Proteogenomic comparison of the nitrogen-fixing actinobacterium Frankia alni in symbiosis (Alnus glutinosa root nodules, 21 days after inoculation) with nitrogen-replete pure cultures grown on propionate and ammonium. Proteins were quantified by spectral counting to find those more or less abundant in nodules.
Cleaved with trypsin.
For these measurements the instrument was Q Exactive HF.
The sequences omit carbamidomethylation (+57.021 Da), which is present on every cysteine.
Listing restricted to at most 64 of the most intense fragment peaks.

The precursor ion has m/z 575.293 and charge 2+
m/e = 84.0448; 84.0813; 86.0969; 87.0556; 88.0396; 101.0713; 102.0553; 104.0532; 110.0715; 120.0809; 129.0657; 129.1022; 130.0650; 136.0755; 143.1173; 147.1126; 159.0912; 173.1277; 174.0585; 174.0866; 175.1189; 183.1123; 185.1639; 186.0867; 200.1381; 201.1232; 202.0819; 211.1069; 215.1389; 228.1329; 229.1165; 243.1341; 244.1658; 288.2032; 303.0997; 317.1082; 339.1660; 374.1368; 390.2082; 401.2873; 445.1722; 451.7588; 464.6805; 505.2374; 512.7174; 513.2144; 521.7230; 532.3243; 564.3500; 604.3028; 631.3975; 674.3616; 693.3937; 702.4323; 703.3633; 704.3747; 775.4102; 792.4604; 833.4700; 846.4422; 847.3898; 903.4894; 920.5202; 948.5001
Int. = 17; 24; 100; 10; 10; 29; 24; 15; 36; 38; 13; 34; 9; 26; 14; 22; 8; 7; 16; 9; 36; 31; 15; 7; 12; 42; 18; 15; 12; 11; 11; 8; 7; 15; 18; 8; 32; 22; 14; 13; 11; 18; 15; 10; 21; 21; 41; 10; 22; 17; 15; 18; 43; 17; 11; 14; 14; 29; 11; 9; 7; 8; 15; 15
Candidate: NSDMAVMILR (prob. 99%)
Modifications: none; Elemental formula: C47H84N14O15S2; Theoretical neutral mass: 1148.5682 Da; Bonds covered: 8 of 9; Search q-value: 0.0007; Precursor neutral mass: 1148.571 Da; Order not shown by the fragments: N1-S2
Ions assigned: imm(L/I) (86.0969) | y_1 (175.1189) | b_2 (202.0819) | y_6 (702.4323) | y_8 (948.5001) | y_2 (288.2032) | y_5 (631.3975) | imm(M) (104.0532) | y_3 (401.2873) | y_7 (833.4700) | y_4 (532.3243) | imm(D) (88.0396) | a_1 (87.0556) | a_2 (174.0866) | b_3 (317.1082)
Probable second peptide in the scan: EVQVEYLLR, 2+, precursor 574.82. Ions: b_2 (229.1165) | y_4 (564.3500) | y_5 (693.3937) | y_6 (792.4604) | y_7 (920.5202)